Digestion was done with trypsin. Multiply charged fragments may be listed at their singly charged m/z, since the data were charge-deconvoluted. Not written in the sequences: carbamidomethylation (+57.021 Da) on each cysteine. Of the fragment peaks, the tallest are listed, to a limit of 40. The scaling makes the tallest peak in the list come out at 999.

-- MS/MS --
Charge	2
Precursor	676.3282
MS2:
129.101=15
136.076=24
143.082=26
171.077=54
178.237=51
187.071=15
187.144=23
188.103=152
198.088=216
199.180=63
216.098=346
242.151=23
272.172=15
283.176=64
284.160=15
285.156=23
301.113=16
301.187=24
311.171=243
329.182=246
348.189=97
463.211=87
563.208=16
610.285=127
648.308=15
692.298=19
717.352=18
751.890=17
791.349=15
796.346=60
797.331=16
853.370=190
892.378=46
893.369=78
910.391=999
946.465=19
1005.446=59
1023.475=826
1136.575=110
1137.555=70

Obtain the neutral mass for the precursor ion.
1350.642 Da, the result of (m/z minus 1.00728) times 2.

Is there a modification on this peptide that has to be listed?
Negative.

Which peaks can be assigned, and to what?
- y3, 348.189
- y4, 463.211
- y5, 610.285
- y7, 796.346
- y8, 853.370
- y9, 910.391
- y10, 1023.475
- b2, 216.098
- b3, 329.182
- y1-H2O, 129.101
- y9-H2O, 892.378
- y9-NH3, 893.369
- b2-H2O, 198.088
- b3-H2O, 311.171
- a2, 188.103
- a3, 301.187
- int. GE, 187.071
- int. LGGG, 285.156
- int. GGGE, 301.113

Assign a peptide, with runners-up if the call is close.
1. NTILGGGEFDNSK 99%

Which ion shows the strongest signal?
m/z 910.391 is due to y9, that is, the last 9 residues (GGGEFDNSK), charge 1+.

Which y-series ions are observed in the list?
y3, y4, y5, y7, y8, y9 and y10.